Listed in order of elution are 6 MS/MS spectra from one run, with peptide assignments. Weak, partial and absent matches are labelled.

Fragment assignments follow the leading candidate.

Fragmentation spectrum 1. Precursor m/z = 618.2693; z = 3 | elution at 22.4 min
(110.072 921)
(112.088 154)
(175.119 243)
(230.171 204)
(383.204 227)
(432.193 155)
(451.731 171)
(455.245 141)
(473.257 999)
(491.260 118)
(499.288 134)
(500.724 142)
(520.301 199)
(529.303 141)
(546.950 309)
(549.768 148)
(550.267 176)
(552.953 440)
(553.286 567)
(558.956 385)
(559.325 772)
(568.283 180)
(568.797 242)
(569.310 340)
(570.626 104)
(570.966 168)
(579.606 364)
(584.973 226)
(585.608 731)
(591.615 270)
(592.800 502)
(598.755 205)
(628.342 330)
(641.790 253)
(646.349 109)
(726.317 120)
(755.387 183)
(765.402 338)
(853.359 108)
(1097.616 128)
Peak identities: y1 +R (175.119), y5 (559.325), y6 +S[Phospho] (726.317), y7++ +H (432.193), y8++ +H (500.724), y11++ +PGQ (641.790), b6 (853.359), y6-H3PO4 (628.342), y7-H3PO4 (765.402), y7-H3PO4++ (383.204), y8-H3PO4++ (451.731), y11-H3PO4++ (592.800), b3-H3PO4 (473.257), b6-H3PO4 (755.387), b9-H3PO4++ (598.755), precursor-H3PO4+++ (585.608), H immonium (110.072), R-NH3 immonium (112.088), intact tag (230.171)
What it could be:
1) [TMT6plex]-SSS[Phospho]PGQHHS[Phospho]PLSSR (medium)
2) [TMT6plex]-S[Phospho]SSPGQHHS[Phospho]PLSSR (very low)
These differ only in where the modification sits.

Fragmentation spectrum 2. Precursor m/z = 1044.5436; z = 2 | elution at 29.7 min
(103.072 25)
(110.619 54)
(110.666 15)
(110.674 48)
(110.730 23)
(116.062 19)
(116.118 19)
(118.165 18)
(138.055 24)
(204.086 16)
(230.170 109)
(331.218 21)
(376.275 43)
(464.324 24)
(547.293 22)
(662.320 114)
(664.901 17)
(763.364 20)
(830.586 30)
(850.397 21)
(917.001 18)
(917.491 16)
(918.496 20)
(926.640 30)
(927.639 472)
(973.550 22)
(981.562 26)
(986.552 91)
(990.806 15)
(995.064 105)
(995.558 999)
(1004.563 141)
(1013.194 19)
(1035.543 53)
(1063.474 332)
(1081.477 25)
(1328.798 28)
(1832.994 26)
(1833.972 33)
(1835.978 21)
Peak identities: y1 +K[TMT6plex] (376.275), y3 +PK[TMT6plex] (830.586), y4 +P (927.639), b1 +[TMT6plex]-T (331.218), b3 +SE (547.293), b4 +D (662.320), b5 +T (763.364), b6 +S (850.397), y9-H3PO4 (1328.798), y9-H3PO4++ (664.901), b9-H3PO4 (1063.474), precursor-H3PO4++ (995.558), precursor-H2O++ (1035.543), intact tag (230.170)
What it could be:
1) [TMT6plex]-TSEDTSSGS[Phospho]PPK[TMT6plex]K[TMT6plex] (fairly high)
2) [TMT6plex]-TSEDTSS[Phospho]GSPPK[TMT6plex]K[TMT6plex] (very low)
These differ only in where the modification sits.
Mods: a TMT 6/10/11-plex tag on the N-terminus, phosphorylation on S9, a TMT 6/10/11-plex tag on K12 and a TMT 6/10/11-plex tag on K13
Precursor mass error: -1.4 ppm
Intensity explained: 72%
Cleavages seen: 8 of 12

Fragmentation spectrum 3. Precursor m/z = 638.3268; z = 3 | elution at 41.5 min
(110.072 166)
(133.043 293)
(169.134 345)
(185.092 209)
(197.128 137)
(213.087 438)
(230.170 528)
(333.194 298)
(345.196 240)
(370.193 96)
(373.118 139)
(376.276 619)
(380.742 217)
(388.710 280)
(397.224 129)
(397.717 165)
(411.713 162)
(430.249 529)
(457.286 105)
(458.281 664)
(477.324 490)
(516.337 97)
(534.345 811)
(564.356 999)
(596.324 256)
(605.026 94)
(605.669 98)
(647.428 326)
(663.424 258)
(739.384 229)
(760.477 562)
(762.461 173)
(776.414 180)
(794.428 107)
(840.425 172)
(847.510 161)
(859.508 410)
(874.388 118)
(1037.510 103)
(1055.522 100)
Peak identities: y1 +K[TMT6plex] (376.276), y2 +T (477.324), y3 +S (564.356), y4 +V (663.424), y5 +P (760.477), y5++ (380.742), y6 +S (847.510), y9++ +DTQ (596.324), b1 +[TMT6plex]-D (345.196), b2 +I (458.281), b5-H3PO4 (739.384), b6-H3PO4 (840.425), b8-H3PO4 (1055.522), precursor-H3PO4+++ (605.669), internal PV-CO (169.134), internal SP (185.092), internal PV (197.128), intact tag (230.170)
What it could be:
1) [TMT6plex]-DIPS[Phospho]DTQSPVSTK[TMT6plex] (high)
Mods: a TMT 6/10/11-plex tag on the N-terminus, phosphorylation on S4 and a TMT 6/10/11-plex tag on K13
Precursor mass error: -0.6 ppm
Intensity explained: 55%
Cleavages seen: 9 of 12

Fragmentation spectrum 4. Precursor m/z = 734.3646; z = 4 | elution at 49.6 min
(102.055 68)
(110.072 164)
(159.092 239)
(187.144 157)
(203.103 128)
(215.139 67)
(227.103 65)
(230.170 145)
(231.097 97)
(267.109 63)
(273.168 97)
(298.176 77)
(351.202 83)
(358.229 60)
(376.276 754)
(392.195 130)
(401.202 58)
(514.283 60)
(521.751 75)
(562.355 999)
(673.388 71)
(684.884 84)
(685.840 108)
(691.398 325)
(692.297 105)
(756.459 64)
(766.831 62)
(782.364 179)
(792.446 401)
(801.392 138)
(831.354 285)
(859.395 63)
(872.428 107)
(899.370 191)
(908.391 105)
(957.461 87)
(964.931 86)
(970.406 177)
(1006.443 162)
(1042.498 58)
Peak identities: y1 +K[TMT6plex] (376.276), y2 +W (562.355), y3 +E (691.398), y4 +T (792.446), b1 +[TMT6plex]-Q (358.229), b6 (899.370), b7 +A (970.406), b12++ (766.831), b13++ +E (831.354), b15++ +PG (908.391), b16++ +I (964.931), y2-NH3++ (273.168), y3-H2O (673.388), b3-H3PO4 (514.283), b6-H3PO4 (801.392), b7-H3PO4 (872.428), b13-H3PO4++ (782.364), b15-H3PO4++ (859.395), b17-H2O++ (1006.443), internal IT-CO (187.144), internal TE-CO (203.103), internal IT (215.139), internal PE (227.103), internal TE (231.097), internal HE (267.109), internal PEAQHE (692.297), E immonium (102.055), H immonium (110.072), W immonium (159.092), intact tag (230.170)
What it could be:
1) [TMT6plex]-QS[Phospho]STADAPEAQHEPGITITEWK[TMT6plex] (low)
2) [TMT6plex]-QSS[Phospho]TADAPEAQHEPGITITEWK[TMT6plex] (low)
3) [TMT6plex]-QSST[Phospho]ADAPEAQHEPGITITEWK[TMT6plex] (very low)
These differ only in where the modification sits.

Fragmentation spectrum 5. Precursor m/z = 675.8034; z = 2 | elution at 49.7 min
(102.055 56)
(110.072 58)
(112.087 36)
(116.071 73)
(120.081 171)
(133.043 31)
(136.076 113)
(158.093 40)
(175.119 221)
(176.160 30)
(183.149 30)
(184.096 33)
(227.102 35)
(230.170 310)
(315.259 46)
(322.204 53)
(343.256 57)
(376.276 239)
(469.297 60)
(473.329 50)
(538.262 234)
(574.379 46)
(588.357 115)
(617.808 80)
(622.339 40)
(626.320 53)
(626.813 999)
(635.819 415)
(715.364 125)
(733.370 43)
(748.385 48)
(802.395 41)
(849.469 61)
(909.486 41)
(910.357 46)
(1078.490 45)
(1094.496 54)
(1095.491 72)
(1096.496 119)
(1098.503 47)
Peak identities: y1 +R (175.119), y4 +SFE (538.262), b1 +[TMT6plex]-L (343.256), y1-NH3 (158.093), y8-H3PO4 (910.357), b3-H3PO4 (469.297), b5-H3PO4 (715.364), b6-H3PO4 (802.395), b8-H3PO4 (1078.490), a1 (315.259), precursor-H3PO4++ (626.813), E immonium (102.055), R-NH3 immonium (112.087), F immonium (120.081), intact tag (230.170)
What it could be:
1) [TMT6plex]-LGS[Phospho]MDSFER (high)
Mods: a TMT 6/10/11-plex tag on the N-terminus and phosphorylation on S3
Precursor mass error: +2.4 ppm
Intensity explained: 56%
Cleavages seen: 3 of 8

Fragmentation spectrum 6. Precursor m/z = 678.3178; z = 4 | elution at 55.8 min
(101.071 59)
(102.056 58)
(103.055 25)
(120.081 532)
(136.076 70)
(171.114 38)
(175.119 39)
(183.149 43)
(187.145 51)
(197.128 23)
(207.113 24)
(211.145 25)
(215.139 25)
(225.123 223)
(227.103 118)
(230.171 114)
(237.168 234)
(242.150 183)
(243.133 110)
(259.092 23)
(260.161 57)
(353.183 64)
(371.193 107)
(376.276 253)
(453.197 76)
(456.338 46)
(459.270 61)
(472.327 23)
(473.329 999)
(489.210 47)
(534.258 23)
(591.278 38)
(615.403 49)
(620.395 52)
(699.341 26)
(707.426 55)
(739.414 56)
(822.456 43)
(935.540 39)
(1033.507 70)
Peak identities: y1 +K[TMT6plex] (376.276), y2 +P (473.329), y2++ (237.168), y3 +F (620.395), y4 +S (707.426), y5 +D (822.456), b2 +[Acetyl]-SL (243.133), b3 +Q (371.193), b4 +Y (534.258), b5 +G (591.278), b2-H2O (225.123), b3-H2O (353.183), a1 (102.056), a2 (215.139), internal PL-CO (183.149), internal PL (211.145), internal LQ (242.150), internal EE (259.092), Q immonium (101.071), F immonium (120.081), Y immonium (136.076), intact tag (230.171)
What it could be:
1) [Acetyl]-SLQYGAEET[Phospho]PLAGSYGAADSFPK[TMT6plex] (low)
2) [Acetyl]-SLQYGAEETPLAGS[Phospho]YGAADSFPK[TMT6plex] (very low)
3) [Acetyl]-SLQYGAEETPLAGSY[Phospho]GAADSFPK[TMT6plex] (very low)
These differ only in where the modification sits.

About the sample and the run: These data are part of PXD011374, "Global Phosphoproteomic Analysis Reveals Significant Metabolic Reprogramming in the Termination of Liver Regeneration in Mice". Biological source: Mus musculus. The study maps protein phosphorylation in mouse liver at day 5 after partial hepatectomy, the termination phase of liver regeneration. It compares this with control liver. Samples were TMT-labelled and pooled, fractionated by high-pH reverse-phase chromatography, and phosphopeptides were enriched before LC-MS/MS. Liver lysed in 8 M urea, reduced, alkylated and trypsin-digested. Peptides TMT-labelled and pooled, fractionated by high-pH reverse-phase HPLC into 12 fractions, IMAC phosphopeptide enrichment, then LC-MS/MS on a Q Exactive Plus. Experimental condition: material: liver; extract: phosphopeptides (IMAC enrichment). The proteins underwent trypsin digestion. Instrument and fragmentation method: Q Exactive Plus, HCD.